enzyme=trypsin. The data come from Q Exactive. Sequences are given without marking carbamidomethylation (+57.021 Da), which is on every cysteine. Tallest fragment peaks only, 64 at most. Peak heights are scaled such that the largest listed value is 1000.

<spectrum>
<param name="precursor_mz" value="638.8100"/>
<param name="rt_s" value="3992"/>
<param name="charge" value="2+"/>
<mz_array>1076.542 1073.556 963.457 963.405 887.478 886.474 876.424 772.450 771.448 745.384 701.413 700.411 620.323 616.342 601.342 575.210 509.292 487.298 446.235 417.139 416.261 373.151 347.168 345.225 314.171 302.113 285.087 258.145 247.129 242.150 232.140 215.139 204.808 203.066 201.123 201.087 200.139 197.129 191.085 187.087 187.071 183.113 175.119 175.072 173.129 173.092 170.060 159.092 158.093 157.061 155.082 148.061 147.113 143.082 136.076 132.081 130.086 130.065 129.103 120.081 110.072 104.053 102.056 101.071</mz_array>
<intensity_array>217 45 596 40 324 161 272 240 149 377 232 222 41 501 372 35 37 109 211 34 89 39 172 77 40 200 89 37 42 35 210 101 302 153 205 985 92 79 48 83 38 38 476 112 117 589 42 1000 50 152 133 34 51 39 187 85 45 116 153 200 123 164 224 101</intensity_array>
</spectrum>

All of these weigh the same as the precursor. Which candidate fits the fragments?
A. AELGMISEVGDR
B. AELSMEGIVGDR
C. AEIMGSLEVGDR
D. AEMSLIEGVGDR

Choice B, AELSMEGIVGDR.

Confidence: 0.90
Annotated peaks:
175.12  y1
347.17  y3
446.24  y4
616.34  y6
745.38  y7
876.42  y8
963.46  y9
1076.54  y10
201.09  b2
314.17  b3
158.09  y1-NH3
173.09  a2
173.13  int LS-CO
183.11  int LS-H2O
187.07  int EG
201.12  int LS
102.06  immonium E
104.05  immonium M